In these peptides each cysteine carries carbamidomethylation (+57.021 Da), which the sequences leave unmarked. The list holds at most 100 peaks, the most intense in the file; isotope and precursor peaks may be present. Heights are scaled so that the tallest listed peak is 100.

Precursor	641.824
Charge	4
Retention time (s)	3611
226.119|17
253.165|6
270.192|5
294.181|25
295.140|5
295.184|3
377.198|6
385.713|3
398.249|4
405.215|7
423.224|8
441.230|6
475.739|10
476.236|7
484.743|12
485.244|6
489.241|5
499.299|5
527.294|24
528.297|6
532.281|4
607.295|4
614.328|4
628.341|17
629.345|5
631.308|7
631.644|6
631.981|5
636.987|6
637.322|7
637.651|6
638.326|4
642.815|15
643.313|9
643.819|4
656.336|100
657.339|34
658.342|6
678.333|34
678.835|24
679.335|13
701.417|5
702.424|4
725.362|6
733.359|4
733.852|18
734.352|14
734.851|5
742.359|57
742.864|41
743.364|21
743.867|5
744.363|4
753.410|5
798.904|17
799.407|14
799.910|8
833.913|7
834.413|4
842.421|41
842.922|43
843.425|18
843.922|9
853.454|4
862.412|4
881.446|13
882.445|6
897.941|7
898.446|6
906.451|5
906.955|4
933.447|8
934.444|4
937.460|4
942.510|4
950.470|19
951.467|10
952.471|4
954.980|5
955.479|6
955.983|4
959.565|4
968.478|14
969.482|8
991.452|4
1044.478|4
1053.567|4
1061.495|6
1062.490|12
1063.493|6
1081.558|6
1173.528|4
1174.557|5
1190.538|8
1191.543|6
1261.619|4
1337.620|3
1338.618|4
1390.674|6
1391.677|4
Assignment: LRQEEPQSLQAAVRTDGFDEFK
Estimated probability: 0.99
Lower-ranked matches: none
PTMs: none | Molecular formula: C111H174N32O38 | Explained intensity: 82% | Backbone bonds with an ion: 12 of 21 | Source protein: Protein PML (PML, P29590) | Residues: 359-380 | Taxon: Homo sapiens | Precursor neutral mass: 2563.267 Da | Residues whose order the peaks leave open: L1-R2, V13-D19, F21-K22
Fragment assignments: y_2 (294.181), y_3 (423.224), y_10(2+) (607.295), y_12(2+) (678.333), y_13(2+) (742.359), y_14(2+) (798.904), y_15(2+) (842.421), y_16(2+) (906.451), y_17(2+) (954.980), y_17(3+) (636.987), b_2 (270.192), b_3 (398.249), b_4 (527.294), b_5 (656.336), b_6(2+) (377.198), b_7 (881.446), b_7(2+) (441.230), b_8 (968.478), b_8(2+) (484.743), b_9 (1081.558), y_3-18 (405.215), y_13-18(2+) (733.359), y_13-17(2+) (733.852), y_15-17(2+) (833.913), y_16-17(2+) (897.941), b_2-17 (253.165), b_8-18 (950.470), b_8-18(2+) (475.739), b_9-18(2+) (532.281), a_4 (499.299), a_5 (628.341), a_7 (853.454), a_9 (1053.567), internal PQ (226.119), y_2+i (295.184), b_8-18(2+)+i (476.236), b_8(2+)+i (485.244), b_4+i (528.297), a_5+i (629.345), y_17(3+)+i (637.322), y_17(3+)+2i (637.651), b_5+i (657.339), b_5+2i (658.342), y_12(2+)+i (678.835), y_12(2+)+2i (679.335), y_13-17(2+)+i (734.352), y_13-17(2+)+2i (734.851), y_13(2+)+i (742.864), y_13(2+)+2i (743.364), y_13(2+)+3i (743.867), y_14(2+)+i (799.407), y_14(2+)+2i (799.910), y_15-17(2+)+i (834.413), y_15(2+)+i (842.922), y_15(2+)+2i (843.425), y_15(2+)+3i (843.922), b_7+i (882.445), y_16-17(2+)+i (898.446), y_16(2+)+i (906.955), b_8-18+i (951.467), b_8-18+2i (952.471), y_17(2+)+i (955.479), y_17(2+)+2i (955.983), b_8+i (969.482)

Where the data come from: Sample origin: Homo sapiens. Sample conditions: strain: U2OS; treatment: hydroxyurea; time: 2 h; extract: His10-SUMO-2 conjugate purification (denaturing). Peptides were produced with trypsin as the protease. Fragmentation method: HCD.